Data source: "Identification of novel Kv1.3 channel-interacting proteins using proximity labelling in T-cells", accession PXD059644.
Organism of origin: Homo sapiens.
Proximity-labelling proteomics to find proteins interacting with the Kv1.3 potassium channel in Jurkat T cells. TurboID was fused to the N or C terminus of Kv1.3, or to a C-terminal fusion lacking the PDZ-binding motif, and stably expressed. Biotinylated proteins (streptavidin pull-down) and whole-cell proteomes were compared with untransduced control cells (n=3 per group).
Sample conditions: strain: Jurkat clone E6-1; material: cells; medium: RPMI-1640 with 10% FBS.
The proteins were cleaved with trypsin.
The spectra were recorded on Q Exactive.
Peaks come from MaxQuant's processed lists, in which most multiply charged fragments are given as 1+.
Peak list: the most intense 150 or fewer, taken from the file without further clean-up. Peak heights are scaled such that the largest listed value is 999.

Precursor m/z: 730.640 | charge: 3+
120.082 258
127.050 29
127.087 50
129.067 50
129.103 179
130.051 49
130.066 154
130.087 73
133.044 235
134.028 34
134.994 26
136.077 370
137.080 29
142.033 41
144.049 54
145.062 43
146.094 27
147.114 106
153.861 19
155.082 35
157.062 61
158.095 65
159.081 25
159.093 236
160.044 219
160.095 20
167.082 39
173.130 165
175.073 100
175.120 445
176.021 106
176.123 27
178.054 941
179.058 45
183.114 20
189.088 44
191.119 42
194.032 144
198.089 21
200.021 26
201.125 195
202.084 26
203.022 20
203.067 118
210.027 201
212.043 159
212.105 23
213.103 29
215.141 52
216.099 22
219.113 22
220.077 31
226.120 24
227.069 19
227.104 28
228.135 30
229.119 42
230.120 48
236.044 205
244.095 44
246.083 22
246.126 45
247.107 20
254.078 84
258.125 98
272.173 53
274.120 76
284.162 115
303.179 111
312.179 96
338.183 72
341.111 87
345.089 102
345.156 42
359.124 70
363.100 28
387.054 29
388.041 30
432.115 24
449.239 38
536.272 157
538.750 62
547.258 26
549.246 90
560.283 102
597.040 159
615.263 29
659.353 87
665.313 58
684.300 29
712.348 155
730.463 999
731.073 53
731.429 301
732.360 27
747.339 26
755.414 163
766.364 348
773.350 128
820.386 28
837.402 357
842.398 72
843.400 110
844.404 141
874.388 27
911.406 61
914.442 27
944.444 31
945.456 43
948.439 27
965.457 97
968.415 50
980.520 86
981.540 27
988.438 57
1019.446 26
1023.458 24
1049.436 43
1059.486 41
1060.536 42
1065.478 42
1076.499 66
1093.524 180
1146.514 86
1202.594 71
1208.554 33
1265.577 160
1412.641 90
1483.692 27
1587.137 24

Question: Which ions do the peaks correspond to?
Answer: 175.120 (y1) | 837.402 (y7) | 766.364 (y6) | 120.082 (F immonium) | 159.093 (W immonium) | 133.044 (C(cam) immonium) | 1093.524 (y9) | 1265.577 (y11) | 536.272 (y4) | 203.067 (b2) | 345.089 (b3-H2O) | 175.073 (a2) | 965.457 (y8) | 312.179 (y2) | 1412.641 (y12) | 1076.499 (y9-NH3) | 158.095 (y1-NH3) | 538.750 (y9-NH3++) | 665.313 (y5) | 345.156 (int(SWA)) | 449.239 (y3) | 1208.554 (y10) | 363.100 (b3) | 948.439 (y8-NH3) | 176.123 (y1 13C) | 160.095 (W immonium 13C)

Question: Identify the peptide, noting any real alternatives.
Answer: {"DSC(cam)SWAAFGDQQATESHHR": "secure"}